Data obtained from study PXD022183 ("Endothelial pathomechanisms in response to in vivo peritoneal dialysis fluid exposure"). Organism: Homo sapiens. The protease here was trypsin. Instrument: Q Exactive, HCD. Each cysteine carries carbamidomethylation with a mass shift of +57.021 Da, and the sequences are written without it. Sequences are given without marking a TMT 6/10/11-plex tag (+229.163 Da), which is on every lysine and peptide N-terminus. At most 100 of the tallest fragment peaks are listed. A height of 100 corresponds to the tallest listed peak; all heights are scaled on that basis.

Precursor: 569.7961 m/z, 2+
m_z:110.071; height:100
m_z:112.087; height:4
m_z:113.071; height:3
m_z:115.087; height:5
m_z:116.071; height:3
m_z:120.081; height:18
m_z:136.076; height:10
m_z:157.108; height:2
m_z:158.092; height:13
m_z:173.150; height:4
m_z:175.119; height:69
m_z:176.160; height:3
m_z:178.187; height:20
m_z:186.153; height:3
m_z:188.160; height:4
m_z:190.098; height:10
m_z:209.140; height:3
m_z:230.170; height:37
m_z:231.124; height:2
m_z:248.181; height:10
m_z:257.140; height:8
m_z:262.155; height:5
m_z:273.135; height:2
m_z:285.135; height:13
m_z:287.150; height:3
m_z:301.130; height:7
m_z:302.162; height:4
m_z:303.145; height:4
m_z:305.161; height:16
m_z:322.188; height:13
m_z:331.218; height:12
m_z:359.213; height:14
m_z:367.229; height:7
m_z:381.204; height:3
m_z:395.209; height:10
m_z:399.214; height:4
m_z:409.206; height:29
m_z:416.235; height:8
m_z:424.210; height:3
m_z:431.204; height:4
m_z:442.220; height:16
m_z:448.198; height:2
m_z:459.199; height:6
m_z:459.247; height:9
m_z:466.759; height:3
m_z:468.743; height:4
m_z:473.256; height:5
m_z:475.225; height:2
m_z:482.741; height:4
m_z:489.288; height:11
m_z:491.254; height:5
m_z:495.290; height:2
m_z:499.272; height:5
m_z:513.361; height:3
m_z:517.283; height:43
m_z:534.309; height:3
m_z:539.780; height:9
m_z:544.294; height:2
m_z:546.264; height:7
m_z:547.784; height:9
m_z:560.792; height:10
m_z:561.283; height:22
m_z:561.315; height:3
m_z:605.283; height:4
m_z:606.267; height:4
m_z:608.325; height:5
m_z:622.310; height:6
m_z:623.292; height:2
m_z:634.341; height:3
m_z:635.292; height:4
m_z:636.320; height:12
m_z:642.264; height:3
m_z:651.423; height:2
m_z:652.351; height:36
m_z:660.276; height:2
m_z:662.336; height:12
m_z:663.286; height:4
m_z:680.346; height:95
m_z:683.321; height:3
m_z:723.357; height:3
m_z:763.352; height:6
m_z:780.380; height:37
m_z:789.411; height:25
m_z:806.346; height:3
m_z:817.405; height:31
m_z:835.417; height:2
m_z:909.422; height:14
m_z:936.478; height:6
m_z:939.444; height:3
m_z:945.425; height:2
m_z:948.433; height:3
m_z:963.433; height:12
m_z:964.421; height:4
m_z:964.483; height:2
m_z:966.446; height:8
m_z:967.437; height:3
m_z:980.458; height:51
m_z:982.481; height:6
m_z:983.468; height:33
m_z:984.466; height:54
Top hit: EGTYHFR
Chance of being right: 0.99
Alternatives: none found
PTMs: only the fixed ones
Chemical formula: C49[13C]4H76N13[15N]O14
Calculated mass: 1137.5770 Da
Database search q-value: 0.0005
Fragment annotation: H immonium 110.071, R-NH3 immonium 112.087, F immonium 120.081, Y immonium 136.076, y1-H2O+ 157.108, y1-NH3+ 158.092, y1+ 175.119, tag ion 230.170, internal HF-CO 257.140, internal YH-CO 273.135, internal HF 285.135, internal YH 301.130, y4-NH3++ 303.145, y2-NH3+ 305.161, y2+ 322.188, a1+ 331.218, b1+ 359.213, b5++ 409.206, b2+ 416.235, y3-NH3+ 442.220, internal YHF 448.198, internal GTYH 459.199, y3+ 459.247, b6++ 482.741, a3+ 489.288, b3-H2O+ 499.272, b3+ 517.283, precursor-H2O++ 560.792, precursor-NH3++ 561.283, y4-NH3+ 605.283, y4+ 622.310, a4+ 652.351, b4-H2O+ 662.336, b4+ 680.346, y5+ 723.357, y6-NH3+ 763.352, y6+ 780.380, a5+ 789.411, b5+ 817.405